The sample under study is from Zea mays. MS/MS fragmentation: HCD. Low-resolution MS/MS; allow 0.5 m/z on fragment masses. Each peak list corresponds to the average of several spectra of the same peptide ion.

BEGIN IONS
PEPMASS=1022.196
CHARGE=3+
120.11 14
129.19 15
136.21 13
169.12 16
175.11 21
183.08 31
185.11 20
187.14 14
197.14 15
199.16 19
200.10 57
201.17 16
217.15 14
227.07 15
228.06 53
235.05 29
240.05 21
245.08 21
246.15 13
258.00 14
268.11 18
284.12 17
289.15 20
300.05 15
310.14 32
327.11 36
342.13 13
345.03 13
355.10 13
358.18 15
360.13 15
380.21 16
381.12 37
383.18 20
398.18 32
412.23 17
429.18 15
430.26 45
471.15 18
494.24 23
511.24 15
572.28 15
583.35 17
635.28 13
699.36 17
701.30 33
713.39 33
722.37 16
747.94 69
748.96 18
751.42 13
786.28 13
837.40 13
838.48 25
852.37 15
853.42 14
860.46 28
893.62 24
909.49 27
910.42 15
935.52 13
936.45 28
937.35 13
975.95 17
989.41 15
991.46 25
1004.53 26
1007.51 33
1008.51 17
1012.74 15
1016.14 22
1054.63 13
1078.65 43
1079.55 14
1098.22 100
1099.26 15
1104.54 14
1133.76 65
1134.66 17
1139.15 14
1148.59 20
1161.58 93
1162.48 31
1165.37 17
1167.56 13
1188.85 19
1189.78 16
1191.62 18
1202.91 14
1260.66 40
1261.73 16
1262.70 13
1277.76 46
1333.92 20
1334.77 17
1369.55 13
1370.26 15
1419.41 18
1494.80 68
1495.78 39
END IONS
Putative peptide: QVVALC(+57.02)QAPFLLDDPHVGLMFPADAIAR (secure, 99%)
Modified residues: carbamidomethylation on C6
Explained intensity: 47%
Cleavages seen: 17 of 27
Matched peaks: 1098.22 = y20²⁺, 1161.58 = y11, 747.94 = y14²⁺, 1494.80 = y14, 1133.76 = y21²⁺, 200.10 = a2, 228.06 = b2, 1277.76 = y23²⁺, 430.26 = y4, 1260.66 = y12, 1495.78 = y14 iso1, 327.11 = b3, 713.39 = y7, 398.18 = b4, 310.14 = b3-NH3, 1162.48 = y11 iso1, 860.46 = y8, 991.46 = y9, 494.24 = b5-NH3, 175.11 = y1, 1419.41 = y26²⁺, 412.23 = y4-H2O, 975.95 = y18²⁺, 1261.73 = y12 iso1, 380.21 = b4-H2O, 511.24 = b5, 852.37 = y23³⁺ or b8-H2O, 120.11 = imm. F, 1104.54 = y10, 246.15 = y2, 1167.56 = b21-H2O²⁺